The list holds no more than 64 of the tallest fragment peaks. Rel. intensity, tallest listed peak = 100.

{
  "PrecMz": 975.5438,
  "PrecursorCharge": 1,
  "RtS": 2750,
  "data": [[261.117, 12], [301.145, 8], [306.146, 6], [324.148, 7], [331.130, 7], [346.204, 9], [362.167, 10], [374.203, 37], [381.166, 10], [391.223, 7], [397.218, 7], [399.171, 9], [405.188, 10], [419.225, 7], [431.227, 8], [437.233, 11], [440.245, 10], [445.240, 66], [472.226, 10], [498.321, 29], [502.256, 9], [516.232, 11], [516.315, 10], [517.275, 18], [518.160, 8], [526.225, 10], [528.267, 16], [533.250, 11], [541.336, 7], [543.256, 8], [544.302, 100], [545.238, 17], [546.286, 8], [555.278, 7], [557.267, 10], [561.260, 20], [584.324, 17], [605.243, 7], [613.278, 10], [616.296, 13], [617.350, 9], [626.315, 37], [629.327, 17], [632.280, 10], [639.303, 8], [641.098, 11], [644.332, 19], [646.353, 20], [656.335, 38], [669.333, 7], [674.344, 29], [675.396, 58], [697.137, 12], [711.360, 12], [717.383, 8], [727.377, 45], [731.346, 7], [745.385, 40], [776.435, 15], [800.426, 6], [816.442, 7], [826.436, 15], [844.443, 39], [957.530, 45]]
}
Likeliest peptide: QATPYIAVL
ID confidence: 0.99
Lower-ranked matches: nothing close
PTMs: none | Formula: C46H74N10O13 | Calculated monoisotopic mass: 974.5437 Da | Mass error: -7.3 ppm | Cleavages seen: 6 of 8 | Taxon: Homo sapiens | Precursor neutral mass: 974.537 Da | Order not shown by the fragments: Q1-A2, P4-Y5
Identified fragments: 675.396 [y6], 776.435 [y7], 301.145 [b3], 561.260 [b5], 674.344 [b6], 745.385 [b7], 844.443 [b8], 381.166 [b4-NH3], 543.256 [b5-H2O], 656.335 [b6-H2O], 727.377 [b7-H2O], 826.436 [b8-H2O], 646.353 [a6], 717.383 [a7], 816.442 [a8], 957.530 [p-H2O], 362.167 [int(TPY)], 374.203 [int(PYI)], 445.240 [int(PYIA)], 544.302 [int(PYIAV)]

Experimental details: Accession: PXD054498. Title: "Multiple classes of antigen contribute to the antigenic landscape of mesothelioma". The specimen is from Homo sapiens. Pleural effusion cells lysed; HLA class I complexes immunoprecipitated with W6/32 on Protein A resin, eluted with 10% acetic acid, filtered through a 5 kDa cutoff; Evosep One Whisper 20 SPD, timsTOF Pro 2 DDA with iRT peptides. Recorded for this sample: material: pleural effusion cells; clinical group: epithelioid malignant pleural mesothelioma; extract: HLA class I peptides (W6/32 immunoprecipitation). Protease treatment was omitted before the peptides were measured. Note that the instrument was Bruker Daltonics timsTOF series.